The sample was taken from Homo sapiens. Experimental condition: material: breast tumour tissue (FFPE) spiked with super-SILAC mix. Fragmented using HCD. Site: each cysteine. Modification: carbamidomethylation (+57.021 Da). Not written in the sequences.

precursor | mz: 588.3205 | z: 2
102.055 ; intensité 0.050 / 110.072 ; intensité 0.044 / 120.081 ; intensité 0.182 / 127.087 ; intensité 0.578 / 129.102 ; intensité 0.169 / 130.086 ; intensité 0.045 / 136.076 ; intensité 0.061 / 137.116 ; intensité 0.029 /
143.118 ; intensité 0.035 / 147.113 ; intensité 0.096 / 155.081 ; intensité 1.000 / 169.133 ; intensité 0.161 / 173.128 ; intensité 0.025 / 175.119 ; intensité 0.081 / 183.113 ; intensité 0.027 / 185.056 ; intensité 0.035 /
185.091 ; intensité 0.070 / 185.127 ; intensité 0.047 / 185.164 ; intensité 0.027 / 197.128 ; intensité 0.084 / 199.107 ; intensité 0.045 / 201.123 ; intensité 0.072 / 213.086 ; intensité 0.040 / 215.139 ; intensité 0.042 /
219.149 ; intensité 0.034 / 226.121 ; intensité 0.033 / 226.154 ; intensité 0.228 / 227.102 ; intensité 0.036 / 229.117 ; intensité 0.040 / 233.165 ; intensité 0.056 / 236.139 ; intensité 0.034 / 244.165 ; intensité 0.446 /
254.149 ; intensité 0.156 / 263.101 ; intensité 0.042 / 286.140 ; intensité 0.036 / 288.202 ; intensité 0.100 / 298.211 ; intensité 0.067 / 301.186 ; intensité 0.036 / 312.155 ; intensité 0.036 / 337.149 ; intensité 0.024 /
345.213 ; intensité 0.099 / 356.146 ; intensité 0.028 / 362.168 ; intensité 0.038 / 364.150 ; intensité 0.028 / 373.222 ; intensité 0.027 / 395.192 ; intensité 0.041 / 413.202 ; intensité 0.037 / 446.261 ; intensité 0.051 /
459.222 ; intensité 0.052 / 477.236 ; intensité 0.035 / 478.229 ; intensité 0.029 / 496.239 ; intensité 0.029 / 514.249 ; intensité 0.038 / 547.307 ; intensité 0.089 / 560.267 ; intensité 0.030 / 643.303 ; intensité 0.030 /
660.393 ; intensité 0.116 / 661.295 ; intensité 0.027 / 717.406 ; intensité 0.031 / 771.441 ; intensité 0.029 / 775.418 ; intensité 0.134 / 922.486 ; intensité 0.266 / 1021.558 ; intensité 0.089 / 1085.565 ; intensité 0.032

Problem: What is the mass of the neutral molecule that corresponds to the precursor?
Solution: 1174.626 Da, i.e. (m/z − 1.00728) × 2.

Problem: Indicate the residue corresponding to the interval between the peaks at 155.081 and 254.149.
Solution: Here the gap is 99.068, a match for valine (V) with its residue mass of 99.068.

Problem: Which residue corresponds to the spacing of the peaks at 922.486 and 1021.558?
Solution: The residue matching the gap of 99.072 is valine (V), residue mass 99.068.

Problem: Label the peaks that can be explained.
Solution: {"120.081": "immonium F", "127.087": "a2", "129.102": "y1-H2O", "130.086": "y1-NH3", "147.113": "y1", "155.081": "b2", "169.133": "internal PV-CO", "197.128": "internal PV", "199.107": "internal TP", "201.123": "internal DL-CO", "215.139": "internal LT", "226.154": "a3", "229.117": "internal DL", "236.139": "b3-H2O", "244.165": "y2", "254.149": "b3", "263.101": "internal FD", "345.213": "y3", "362.168": "internal VFD", "446.261": "y4", "459.222": "internal PVFD", "477.236": "internal FDLT", "547.307": "y5", "660.393": "y6", "775.418": "y7", "922.486": "y8", "1021.558": "y9"}

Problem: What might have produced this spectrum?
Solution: GPVFDLTTTPK
Confidence: firm
Could also be: none close

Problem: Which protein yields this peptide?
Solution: Dihydropyrimidinase-related protein 3 (DPYSL3, Q14195), residues 501 to 511.

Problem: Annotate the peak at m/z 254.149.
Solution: The ion observed at m/z 254.149 is b3. It represents the first 3 residues (GPV), charge 1+.